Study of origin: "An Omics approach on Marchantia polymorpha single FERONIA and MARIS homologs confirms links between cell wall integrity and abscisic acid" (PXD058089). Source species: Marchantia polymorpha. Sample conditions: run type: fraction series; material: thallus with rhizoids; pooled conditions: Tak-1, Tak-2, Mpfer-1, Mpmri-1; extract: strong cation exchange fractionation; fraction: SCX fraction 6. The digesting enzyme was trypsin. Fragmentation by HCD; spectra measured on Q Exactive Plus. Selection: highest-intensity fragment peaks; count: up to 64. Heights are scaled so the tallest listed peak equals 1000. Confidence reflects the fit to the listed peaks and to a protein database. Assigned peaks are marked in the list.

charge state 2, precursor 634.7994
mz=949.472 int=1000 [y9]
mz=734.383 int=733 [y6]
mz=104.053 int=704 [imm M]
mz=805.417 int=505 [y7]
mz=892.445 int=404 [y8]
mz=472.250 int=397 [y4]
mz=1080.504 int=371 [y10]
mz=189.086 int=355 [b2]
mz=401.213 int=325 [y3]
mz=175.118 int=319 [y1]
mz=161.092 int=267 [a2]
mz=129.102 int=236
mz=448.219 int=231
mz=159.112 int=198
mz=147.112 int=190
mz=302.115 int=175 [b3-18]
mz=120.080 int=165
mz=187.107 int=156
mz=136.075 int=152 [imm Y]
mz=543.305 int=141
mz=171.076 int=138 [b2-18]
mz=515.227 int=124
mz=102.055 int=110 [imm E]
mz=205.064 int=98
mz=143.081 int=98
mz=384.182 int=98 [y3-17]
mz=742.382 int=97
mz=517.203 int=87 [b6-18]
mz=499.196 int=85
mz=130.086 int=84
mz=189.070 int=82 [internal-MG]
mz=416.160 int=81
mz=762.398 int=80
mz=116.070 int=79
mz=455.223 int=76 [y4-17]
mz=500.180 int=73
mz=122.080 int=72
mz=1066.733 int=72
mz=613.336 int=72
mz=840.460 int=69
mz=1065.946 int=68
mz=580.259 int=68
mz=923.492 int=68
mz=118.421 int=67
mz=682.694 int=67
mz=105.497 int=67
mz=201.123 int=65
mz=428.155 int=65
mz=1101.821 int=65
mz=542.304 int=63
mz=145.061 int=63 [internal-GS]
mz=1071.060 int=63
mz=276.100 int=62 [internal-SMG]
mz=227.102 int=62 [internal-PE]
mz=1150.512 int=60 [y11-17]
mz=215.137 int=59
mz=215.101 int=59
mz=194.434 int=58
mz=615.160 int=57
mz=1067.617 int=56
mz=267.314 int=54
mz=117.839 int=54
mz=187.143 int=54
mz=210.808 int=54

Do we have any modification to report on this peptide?
Negative.

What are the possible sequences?
TSMGSAVYAPER [confident]

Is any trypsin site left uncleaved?
None were missed.

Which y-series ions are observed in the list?
y1, y3, y4, y6, y7, y8, y9 and y10.

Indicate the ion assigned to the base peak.
The peak at m/z 949.472 is the ion y9, which here means the last 9 residues (GSAVYAPER), charge 1+.